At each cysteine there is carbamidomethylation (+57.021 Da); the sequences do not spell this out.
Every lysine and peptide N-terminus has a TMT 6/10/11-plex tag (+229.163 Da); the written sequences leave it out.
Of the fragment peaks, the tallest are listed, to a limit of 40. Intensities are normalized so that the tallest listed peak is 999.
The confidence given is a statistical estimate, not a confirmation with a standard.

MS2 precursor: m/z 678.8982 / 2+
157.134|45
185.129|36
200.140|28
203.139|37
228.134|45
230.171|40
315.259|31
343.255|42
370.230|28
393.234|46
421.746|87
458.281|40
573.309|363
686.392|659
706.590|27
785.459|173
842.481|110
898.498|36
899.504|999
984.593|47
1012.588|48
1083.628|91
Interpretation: RERNNIAVR (weak); else RERNNLAVR (weak)
Neutral mass: 1355.782 Da
Marked peaks (top candidate):
686.392  y6
421.746  y7^2
785.459  b4
393.234  b4^2
899.504  b5
1012.588  b6
1083.628  b7
984.593  a6
157.134  int(IA-28)
185.129  int(IA)
200.140  int(NI-28)
228.134  int(NI)
230.171  whole tag

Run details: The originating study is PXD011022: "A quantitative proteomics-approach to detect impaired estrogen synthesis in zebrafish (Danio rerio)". Sample species: Danio rerio. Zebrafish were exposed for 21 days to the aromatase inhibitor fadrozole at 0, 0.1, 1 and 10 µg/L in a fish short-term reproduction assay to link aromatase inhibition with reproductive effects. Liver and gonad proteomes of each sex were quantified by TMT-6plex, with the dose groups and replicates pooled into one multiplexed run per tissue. Recorded for this sample: material: liver; time: 21 days exposure. Digestion enzyme: trypsin. The instrument used was Q Exactive.